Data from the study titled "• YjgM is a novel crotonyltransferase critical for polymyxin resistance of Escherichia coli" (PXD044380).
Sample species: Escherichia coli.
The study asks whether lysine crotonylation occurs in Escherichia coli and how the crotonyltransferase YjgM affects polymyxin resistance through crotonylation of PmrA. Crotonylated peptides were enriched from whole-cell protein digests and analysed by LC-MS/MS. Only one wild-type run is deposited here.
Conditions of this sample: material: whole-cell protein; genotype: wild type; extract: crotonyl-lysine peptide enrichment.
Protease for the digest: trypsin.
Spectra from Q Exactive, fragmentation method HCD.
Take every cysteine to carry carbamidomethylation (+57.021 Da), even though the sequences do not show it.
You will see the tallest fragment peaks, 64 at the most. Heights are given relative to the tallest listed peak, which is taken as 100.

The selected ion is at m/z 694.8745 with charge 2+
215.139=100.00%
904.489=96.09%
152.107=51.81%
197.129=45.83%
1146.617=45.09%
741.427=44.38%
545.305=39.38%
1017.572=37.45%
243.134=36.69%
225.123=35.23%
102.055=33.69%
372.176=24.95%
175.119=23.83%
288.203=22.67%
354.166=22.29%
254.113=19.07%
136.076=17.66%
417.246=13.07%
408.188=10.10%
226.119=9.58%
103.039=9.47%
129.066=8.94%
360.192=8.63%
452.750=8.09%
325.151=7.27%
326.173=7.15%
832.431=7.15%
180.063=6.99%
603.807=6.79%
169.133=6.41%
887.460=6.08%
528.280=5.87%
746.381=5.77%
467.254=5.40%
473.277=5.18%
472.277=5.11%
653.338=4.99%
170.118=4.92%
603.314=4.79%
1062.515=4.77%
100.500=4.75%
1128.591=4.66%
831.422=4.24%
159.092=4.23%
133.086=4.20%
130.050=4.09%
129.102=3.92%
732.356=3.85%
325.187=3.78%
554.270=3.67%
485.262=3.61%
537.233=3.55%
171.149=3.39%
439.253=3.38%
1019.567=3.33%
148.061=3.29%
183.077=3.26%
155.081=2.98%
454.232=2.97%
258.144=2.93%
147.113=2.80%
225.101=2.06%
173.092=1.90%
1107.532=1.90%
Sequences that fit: {"EIEIYK(+68.03)QELR": "99%"}
PTMs: crotonylation on K6
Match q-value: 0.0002
Protein match: Phosphoenolpyruvate-protein phosphotransferase (ptsI, P08839)
Location: 405-414
Precursor neutral mass: 1387.734 Da
Peaks accounted for:
mz,ion
102.055,a1
136.076,imm(Y)
175.119,y1
215.139,a2
225.123,b2-18
243.134,b2
288.203,y2
325.187,internal K(+68.03)Q
354.166,b3-18
360.192,internal YK(+68.03)
372.176,b3
417.246,y3
452.750,y6^2
454.232,internal K(+68.03)QE
467.254,b4-18
473.277,internal IYK(+68.03)
485.262,b4
528.280,y4-17
545.305,y4
741.427,y5
887.460,y6-17
904.489,y6
1017.572,y7
1146.617,y8